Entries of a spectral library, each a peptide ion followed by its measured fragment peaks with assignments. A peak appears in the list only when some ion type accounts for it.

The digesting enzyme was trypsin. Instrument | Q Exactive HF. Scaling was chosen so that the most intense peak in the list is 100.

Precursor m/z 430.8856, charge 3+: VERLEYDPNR
[102.056,5%] [Imm-E]
[136.076,27%] [Imm-Y]
[175.119,24%] [y1]
[193.611,10%] [y3(2+)]
[201.123,9%] [a2]
[279.098,4%] [int YD]
[289.161,7%] [y2]
[368.203,4%] [y3-H2O]
[369.190,6%] [y3-NH3]
[385.219,6%] [b3]
[386.214,100%] [y3]
[501.241,5%] [y4]
[528.278,6%] [int ERLE]
[531.772,6%] [y8(2+)]
[587.286,6%] [y9-H2O(2+)]
[596.290,22%] [y9(2+)]
[599.347,6%] [a5]
[627.346,30%] [b5]
[664.304,5%] [y5]
[790.406,5%] [b6]
[905.436,6%] [b7]
Confidence in the match: 85%
Alternatives: VERIEYDPNR (confidence 10%)

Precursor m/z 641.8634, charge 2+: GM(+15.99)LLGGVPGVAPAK
[129.102,27%] [y1-H2O]
[130.086,6%] [y1-NH3]
[147.113,13%] [y1]
[155.082,4%] [int PG]
[169.097,8%] [int AP]
[205.064,96%] [b2]
[218.150,6%] [y2]
[228.134,4%] [int LGG]
[254.149,12%] [b3-CH4SO]
[290.154,6%] [a3]
[297.193,6%] [y3-H2O]
[315.202,50%] [y3]
[318.148,74%] [b3]
[325.187,12%] [int PGVA]
[386.242,27%] [y4]
[403.236,8%] [a4]
[431.231,6%] [b4]
[481.277,5%] [b6-CH4SO]
[580.348,12%] [b7-CH4SO]
[626.329,7%] [b7-H2O]
[639.382,100%] [y7]
[738.449,8%] [y8]
[795.473,18%] [y9]
[852.491,95%] [y10]
[965.573,35%] [y11]
Confidence in the match: 99%

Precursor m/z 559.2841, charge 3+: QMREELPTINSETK
[129.102,38%] [y1-H2O]
[130.086,9%] [y1-NH3]
[147.113,14%] [y1]
[171.113,12%] [int PT-CO]
[181.097,7%] [int PT-H2O]
[197.128,7%] [int TI-H2O]
[199.108,10%] [int PT]
[215.139,6%] [int TI]
[248.161,28%] [y2]
[328.644,21%] [b5-H2O(2+)]
[337.650,8%] [b5(2+)]
[385.186,9%] [b6-H2O(2+)]
[445.235,40%] [y8(2+)]
[464.235,15%] [y4]
[545.253,6%] [b4]
[553.612,8%] [p-NH3(3+)]
[561.250,6%] [y5-NH3]
[578.278,37%] [y5]
[646.293,14%] [a5]
[656.285,9%] [b5-H2O]
[657.265,32%] [b5-NH3]
[674.293,100%] [b5]
[691.361,41%] [y6]
[769.362,12%] [b6-H2O]
[770.351,23%] [b6-NH3]
[774.390,6%] [y13(2+)]
[787.377,75%] [b6]
[792.412,43%] [y7]
[871.456,15%] [y8-H2O]
[889.462,60%] [y8]
[968.453,6%] [b8-NH3]
[985.477,9%] [b8]
Confidence in the match: 99%

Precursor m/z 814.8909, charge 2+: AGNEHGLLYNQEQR
[175.119,10%] [y1]
[303.176,19%] [y2]
[481.216,29%] [a5]
[492.185,8%] [b5-NH3]
[509.211,36%] [b5]
[566.234,14%] [b6]
[629.319,25%] [y10(2+)]
[651.315,11%] [a7]
[674.324,19%] [y5]
[679.319,18%] [b7]
[792.398,20%] [b8]
[806.379,18%] [p-NH3(2+)]
[806.885,25%] [p-NH3(2+) M+1]
[837.384,41%] [y6]
[950.475,43%] [y7]
[955.462,10%] [b9]
[1063.552,27%] [y8]
[1120.575,100%] [y9]
[1257.630,18%] [y10]
Confidence in the match: 99%

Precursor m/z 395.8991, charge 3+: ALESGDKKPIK
[84.045,4%] [Imm-E-H2O]
[84.082,27%] [Imm-K-NH3]
[86.097,78%] [Imm-L/I]
[102.056,5%] [Imm-E]
[129.103,49%] [y1-H2O]
[130.087,19%] [y1-NH3]
[147.113,24%] [y1]
[157.134,100%] [a2]
[183.150,6%] [int PI-CO]
[185.129,22%] [b2]
[211.145,5%] [int PI]
[215.140,10%] [int LE-CO]
[243.135,8%] [int LE]
[257.198,2%] [int KK]
[260.198,4%] [y2]
[298.712,4%] [y5-NH3(2+)]
[307.223,9%] [y5(2+)]
[339.241,4%] [y3-H2O]
[356.220,3%] [y6-NH3(2+)]
[357.251,20%] [y3]
[372.218,3%] [y10(3+)]
[384.243,4%] [y7-H2O(2+)]
[393.249,5%] [y7(2+)]
[427.758,12%] [y8-H2O(2+)]
[436.764,31%] [y8(2+)]
[467.335,6%] [y4-H2O]
[485.348,9%] [y4]
[492.281,62%] [y9-H2O(2+)]
[501.285,40%] [y9(2+)]
[548.824,5%] [y10-H2O(2+)]
[557.827,15%] [y10(2+)]
[613.436,10%] [y5]
[785.490,9%] [y7]
[872.522,10%] [y8]
Confidence in the match: 99%